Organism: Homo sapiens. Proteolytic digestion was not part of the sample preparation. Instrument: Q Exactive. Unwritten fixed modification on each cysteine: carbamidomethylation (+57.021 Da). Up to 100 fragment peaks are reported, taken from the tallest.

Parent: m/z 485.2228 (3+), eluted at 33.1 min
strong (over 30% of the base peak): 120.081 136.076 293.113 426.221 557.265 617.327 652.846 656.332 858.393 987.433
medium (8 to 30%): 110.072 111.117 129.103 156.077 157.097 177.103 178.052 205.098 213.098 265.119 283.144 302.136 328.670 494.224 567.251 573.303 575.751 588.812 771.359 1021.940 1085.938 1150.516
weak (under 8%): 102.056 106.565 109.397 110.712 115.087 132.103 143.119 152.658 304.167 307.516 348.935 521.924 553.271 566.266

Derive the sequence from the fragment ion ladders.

The precursor's neutral mass is 1452.647 Da, given m/z 485.2228 and charge 3+.

The y-ion series, read from the C-terminus, with a start of 19.018 (water plus a proton):
y1 156.077: +137.059 = H
y2 213.098: +57.021 = G
y4 426.221: +213.123 = a gap, perhaps G + R, or N + V
y5 557.265: +131.044 = M
y6 656.332: +99.067 = V
y7 771.359: +115.027 = D
y8 858.393: +87.034 = S
y9 987.433: +129.040 = E
Gap between the last y ion and the whole peptide (MH+): 466.22 = an open gap

Take a proton (1.007) as the start and read the b series from the N-terminus:
b? 157.097: +156.090 = a gap, perhaps R, or G + V
b? 304.167: +147.070 = F

b 304.167 plus y 987.433 differs from the neutral mass plus two protons by 163.06 = Y

The steps fix [156.090 Da]FYESDVM[213.123 Da]GH, where a mass stands for residues that they leave open.

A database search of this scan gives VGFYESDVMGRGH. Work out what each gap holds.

The gap of 156.090 is VG, calculated 156.090.
The gap of 213.123 is GR, calculated 213.123.
Calculated mass 1452.646 Da; observed 1452.647 Da.

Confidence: near certain
Annotated peaks: 120.081 = imm. F; 557.265 = y5; 136.076 = imm. Y; 858.393 = y8; 987.433 = y9; 426.221 = y4; 656.332 = y6; 293.113 = internal-YE; 110.072 = imm. H; 265.119 = internal-YE-28; 771.359 = y7; 156.077 = y1; 129.103 = a2; 157.097 = b2; 575.751 = y10^2; 494.224 = y9^2; 205.098 = y4-17^2; 302.136 = internal-SDV; 213.098 = y2; 328.670 = y6^2; 304.167 = b3; 102.056 = imm. E